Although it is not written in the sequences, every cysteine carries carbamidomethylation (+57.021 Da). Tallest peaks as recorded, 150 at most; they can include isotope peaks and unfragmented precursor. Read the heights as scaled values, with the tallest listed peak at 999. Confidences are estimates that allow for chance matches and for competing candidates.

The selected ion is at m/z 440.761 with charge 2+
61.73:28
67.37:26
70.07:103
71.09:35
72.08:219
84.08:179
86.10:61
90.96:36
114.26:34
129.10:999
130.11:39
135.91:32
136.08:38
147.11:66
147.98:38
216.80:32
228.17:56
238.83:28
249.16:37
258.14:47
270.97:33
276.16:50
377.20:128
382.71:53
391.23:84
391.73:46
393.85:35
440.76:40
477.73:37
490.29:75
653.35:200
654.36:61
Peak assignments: 129.10 y1-H2O, 72.08 imm V, 653.35 y5, 84.08 imm K-NH3, 377.20 y3, 490.29 y4, 147.11 y1, 86.10 imm L/I, 654.36 y5 isotope, 228.17 b2, 382.71 y6-NH3++, 276.16 y2, 258.14 y2-H2O, 440.76 p++, 130.11 y1-H2O isotope, 136.08 imm Y
Match: VKYLTEK
Confidence: near certain
Modifications: none
Molecular formula: C41H69N9O12
Theoretical neutral mass: 879.5066 Da
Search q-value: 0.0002
Precursor neutral mass: 879.507 Da
Residues whose order the peaks leave open: V1-K2

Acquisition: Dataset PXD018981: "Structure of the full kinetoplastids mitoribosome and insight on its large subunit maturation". Species in the dataset: Leishmania tarentolae and Trypanosoma cruzi cruzi. Proteins were proteolysed with trypsin. What were the spectra measured on? Q Exactive.